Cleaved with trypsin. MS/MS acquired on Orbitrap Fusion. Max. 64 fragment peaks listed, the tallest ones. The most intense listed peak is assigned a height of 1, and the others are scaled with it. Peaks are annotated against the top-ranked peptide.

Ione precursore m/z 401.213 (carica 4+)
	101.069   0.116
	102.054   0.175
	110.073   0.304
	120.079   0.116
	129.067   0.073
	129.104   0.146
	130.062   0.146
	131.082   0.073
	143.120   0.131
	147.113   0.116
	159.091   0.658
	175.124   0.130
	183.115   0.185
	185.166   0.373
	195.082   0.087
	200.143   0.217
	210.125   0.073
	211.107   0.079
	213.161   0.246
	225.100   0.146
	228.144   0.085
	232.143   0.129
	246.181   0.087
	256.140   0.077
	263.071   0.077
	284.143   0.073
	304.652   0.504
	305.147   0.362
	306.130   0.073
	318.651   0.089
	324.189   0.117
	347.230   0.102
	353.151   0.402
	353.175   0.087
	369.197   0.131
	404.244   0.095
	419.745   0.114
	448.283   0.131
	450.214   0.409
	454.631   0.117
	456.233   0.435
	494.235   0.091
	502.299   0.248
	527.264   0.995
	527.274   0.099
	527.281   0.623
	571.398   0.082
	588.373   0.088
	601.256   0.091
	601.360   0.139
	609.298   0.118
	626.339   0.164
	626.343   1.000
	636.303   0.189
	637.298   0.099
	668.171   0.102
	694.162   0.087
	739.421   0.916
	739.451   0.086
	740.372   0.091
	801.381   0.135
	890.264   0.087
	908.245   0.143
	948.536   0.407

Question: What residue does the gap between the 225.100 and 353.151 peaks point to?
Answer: Gap of 128.051 observed, consistent with residue mass 128.059 for glutamine (Q).

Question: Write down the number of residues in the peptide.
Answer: 14 residues.

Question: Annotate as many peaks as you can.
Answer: 110.073 [Imm-H], 159.091 [Imm-W], 225.100 [b2], 232.143 [y2], 318.651 [b5 2+], 353.151 [b3], 369.197 [y3], 419.745 [y8 2+], 450.214 [b4], 456.233 [y4], 527.264 [y5], 626.339 [y6], 739.421 [y7], 948.536 [y9-H2O]

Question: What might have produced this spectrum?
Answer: HSQPWQVLVASHGR
Estimated probability: 0.99

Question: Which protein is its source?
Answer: Kallikrein-related peptidase 3 (KLK3, M1KC43, Pongo pygmaeus), residues 34 to 47 (other genes whose proteins hold it: 1).

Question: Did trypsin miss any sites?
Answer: Count: 0.

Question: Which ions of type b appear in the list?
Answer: b2, b3, b4 and b5.